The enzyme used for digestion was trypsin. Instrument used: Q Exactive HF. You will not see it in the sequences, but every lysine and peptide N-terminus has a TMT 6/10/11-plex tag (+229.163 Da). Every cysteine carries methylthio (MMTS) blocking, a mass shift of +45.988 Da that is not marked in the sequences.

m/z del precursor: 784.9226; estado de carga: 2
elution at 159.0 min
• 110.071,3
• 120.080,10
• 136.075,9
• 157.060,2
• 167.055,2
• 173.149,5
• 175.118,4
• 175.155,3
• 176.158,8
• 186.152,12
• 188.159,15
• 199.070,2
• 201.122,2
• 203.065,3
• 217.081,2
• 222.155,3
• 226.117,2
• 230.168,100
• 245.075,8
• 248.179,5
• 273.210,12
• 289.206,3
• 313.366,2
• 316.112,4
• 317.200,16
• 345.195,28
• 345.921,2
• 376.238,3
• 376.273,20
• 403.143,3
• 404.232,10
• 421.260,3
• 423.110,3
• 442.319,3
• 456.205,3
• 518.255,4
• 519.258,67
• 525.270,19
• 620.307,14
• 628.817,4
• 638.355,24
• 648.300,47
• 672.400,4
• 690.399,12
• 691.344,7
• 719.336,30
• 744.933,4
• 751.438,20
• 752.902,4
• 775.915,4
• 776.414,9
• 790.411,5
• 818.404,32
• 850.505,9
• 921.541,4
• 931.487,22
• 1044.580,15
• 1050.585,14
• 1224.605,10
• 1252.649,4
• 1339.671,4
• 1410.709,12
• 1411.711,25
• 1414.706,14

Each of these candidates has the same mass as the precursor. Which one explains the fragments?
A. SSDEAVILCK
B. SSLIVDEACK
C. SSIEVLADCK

Choice A, SSDEAVILCK.

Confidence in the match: 99%
Assigned peaks: cleaved tag (230.168); b3 (519.258); b4 (648.300); b6 (818.404); b5 (719.336); y3 (638.355); b7 (931.487); y1 (376.273); y4 (751.438); y2 (525.270); b1 (317.200); b8 (1044.580); y7 (1050.585); a4 (620.307); b2 (404.232); y5 (850.505); precursor-NH3^2+ (776.414); internal-DE (245.075); a5 (691.344); a6 (790.411); y9 (1252.649); y6 (921.541); precursor-H2O^2+ (775.915); internal-DEA (316.112); a1 (289.206); internal-SDEA (403.143); internal-SD (203.065); a2 (376.238); internal-DE-CO (217.081)